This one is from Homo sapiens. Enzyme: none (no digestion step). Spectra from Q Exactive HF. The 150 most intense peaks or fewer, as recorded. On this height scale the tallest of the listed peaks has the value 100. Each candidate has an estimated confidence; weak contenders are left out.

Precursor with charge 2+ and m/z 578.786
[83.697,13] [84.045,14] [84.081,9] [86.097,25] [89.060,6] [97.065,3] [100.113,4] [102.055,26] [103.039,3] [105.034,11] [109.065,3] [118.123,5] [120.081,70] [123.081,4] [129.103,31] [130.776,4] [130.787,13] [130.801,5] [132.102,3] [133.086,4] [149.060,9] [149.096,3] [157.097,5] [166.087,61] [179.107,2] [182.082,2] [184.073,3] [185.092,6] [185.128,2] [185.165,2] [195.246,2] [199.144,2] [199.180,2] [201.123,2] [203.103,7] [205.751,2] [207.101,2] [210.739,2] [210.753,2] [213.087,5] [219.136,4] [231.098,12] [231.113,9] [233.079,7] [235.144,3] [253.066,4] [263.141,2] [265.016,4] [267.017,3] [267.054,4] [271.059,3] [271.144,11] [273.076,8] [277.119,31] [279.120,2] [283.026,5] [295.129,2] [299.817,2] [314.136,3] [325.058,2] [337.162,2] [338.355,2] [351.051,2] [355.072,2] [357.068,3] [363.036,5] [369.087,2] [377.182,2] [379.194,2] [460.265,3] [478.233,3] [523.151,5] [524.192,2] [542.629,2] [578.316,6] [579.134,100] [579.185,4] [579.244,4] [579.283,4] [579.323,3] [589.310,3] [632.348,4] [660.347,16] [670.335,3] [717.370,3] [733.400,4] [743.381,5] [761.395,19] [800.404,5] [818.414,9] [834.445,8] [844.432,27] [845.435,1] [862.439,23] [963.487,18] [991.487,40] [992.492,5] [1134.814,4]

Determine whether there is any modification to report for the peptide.
Negative.

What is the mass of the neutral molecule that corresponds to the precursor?
(m/z − 1.00728) × 2 = 1155.557 Da.

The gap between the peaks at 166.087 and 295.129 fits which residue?
The observed gap, 129.042, agrees with the residue mass of glutamate (E), 129.043.

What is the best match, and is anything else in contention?
GVFREATTEF (confidence 99%)

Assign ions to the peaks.
84.045 E-H2O immonium | 102.055 E immonium | 120.081 F immonium | 129.103 a2 | 157.097 b2 | 166.087 y1 | 185.092 int. TT-H2O | 203.103 int. TT | 213.087 int. TE-H2O | 231.098 int. TE | 277.119 y2-H2O | 295.129 y2 | 460.265 b4 | 589.310 b5 | 632.348 a6 | 660.347 b6 | 733.400 a7 | 743.381 b7-H2O | 761.395 b7 | 834.445 a8 | 844.432 b8-H2O | 845.435 b8-H2O isotope | 862.439 b8 | 963.487 a9 | 991.487 b9 | 992.492 b9 isotope